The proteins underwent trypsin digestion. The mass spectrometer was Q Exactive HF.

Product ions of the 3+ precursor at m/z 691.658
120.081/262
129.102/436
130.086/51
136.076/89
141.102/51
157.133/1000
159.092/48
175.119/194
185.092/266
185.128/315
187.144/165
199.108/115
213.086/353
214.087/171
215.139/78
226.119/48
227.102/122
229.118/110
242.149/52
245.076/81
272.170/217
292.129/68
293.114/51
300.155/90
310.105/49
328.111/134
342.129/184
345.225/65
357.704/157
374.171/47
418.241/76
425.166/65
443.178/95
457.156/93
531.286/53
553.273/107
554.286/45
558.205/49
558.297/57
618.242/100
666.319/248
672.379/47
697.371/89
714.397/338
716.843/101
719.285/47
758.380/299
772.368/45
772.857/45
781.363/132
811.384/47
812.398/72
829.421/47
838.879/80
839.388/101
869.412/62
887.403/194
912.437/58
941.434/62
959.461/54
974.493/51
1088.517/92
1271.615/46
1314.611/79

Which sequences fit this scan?
* AIDPDETPEFEDGQTRPR, probability 99%

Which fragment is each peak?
{"a2": 157.133, "internal DP": 213.086, "y6": 714.397, "b2": 185.128, "internal DP-CO": 185.092, "imm. F": 120.081, "y11++": 666.319, "y2": 272.170, "y15++": 887.403, "y1": 175.119, "internal PDE": 342.129, "y6++": 357.704, "internal DPD": 328.111, "y13++": 781.363, "internal PE": 227.102, "internal TP": 199.108, "internal ID": 229.118, "y9++": 553.273, "y12++": 716.843, "y14++ iso1": 839.388, "internal PEFED": 618.242, "internal PDET": 443.178, "internal DPDE": 457.156, "y9-NH3": 1088.517, "b3": 300.155, "y6-NH3": 697.371, "internal DE": 245.076, "y14++": 838.879, "y11-NH3": 1314.611, "y7-NH3": 812.398, "y8-NH3": 941.434, "internal PEF": 374.171, "y7": 829.421, "y13-H2O++": 772.368, "y13-NH3++": 772.857}

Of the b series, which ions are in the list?
b2 and b3.

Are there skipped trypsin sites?
No.

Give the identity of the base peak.
m/z 157.133 is labelled a2, which refers to the first 2 residues (AI), charge 1+, minus CO.

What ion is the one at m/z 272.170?
m/z 272.170 is due to y2, that is, the last 2 residues (PR), charge 1+.